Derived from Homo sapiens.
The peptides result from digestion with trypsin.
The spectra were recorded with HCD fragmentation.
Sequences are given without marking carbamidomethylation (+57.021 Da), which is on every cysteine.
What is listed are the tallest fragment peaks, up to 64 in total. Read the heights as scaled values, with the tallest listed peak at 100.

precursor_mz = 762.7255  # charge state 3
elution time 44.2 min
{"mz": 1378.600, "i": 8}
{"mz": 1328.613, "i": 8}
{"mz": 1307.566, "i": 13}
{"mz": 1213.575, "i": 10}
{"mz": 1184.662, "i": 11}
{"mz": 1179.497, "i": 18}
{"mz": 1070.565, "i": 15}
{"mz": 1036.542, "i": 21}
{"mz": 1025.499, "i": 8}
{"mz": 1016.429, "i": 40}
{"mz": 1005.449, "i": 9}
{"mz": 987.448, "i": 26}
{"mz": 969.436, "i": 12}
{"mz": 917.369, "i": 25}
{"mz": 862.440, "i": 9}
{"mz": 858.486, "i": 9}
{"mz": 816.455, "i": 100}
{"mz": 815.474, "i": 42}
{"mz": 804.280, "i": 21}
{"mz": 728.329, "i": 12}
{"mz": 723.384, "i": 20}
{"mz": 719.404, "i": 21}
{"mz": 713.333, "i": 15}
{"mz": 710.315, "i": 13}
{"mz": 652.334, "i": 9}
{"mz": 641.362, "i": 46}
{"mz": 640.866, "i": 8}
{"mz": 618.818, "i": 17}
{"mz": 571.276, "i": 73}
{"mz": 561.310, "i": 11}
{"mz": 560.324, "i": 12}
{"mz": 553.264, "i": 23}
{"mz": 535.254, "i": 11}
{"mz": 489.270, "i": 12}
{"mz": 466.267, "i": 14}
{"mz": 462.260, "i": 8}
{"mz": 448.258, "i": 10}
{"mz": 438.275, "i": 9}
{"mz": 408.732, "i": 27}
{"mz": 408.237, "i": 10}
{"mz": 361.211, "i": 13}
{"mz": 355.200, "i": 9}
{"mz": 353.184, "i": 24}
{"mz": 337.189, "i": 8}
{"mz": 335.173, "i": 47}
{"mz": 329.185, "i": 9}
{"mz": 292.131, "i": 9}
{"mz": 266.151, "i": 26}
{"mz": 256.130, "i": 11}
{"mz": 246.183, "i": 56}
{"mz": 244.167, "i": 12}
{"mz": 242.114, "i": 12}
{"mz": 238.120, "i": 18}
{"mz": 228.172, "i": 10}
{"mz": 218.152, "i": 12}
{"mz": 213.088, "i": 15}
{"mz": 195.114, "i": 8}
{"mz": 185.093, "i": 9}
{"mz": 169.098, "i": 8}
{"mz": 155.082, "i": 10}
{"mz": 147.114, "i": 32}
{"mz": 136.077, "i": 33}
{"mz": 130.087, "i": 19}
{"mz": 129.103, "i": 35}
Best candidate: GDGGSTTGLSATPPASLPGSLTN(+0.98)VK (0.90)
Modifications: deamidation on N23
Chemical formula: C96H160N26O38
Calculated monoisotopic mass: 2285.1387 Da
Source protein: Serine/threonine-protein kinase B-raf (BRAF, P15056)
Protein positions: 390-414
Measured neutral mass: 2285.155 Da
Fragment ions: 147.114 -> y1 +K, 246.183 -> y2 +V, 361.211 -> y3 +N(+0.98), 462.260 -> y4 +T, 719.404 -> y7 +GSL, 816.455 -> y8 +P, 408.732 -> y8^2, 1184.662 -> y12, 641.362 -> y13^2 +P, 1005.449 -> b12, 129.103 -> y1-H2O, 130.087 -> y1-NH3, 228.172 -> y2-H2O, 728.329 -> b9-H2O, 987.448 -> b12-H2O, 238.120 -> internal PAS-H2O, 242.114 -> internal PGS, 256.130 -> internal PAS, 266.151 -> internal PPA, 329.185 -> internal GLSA, 353.184 -> internal PPAS, 355.200 -> internal SLPG, 466.267 -> internal PPASL, 571.276 -> internal PGSLTN(+0.98)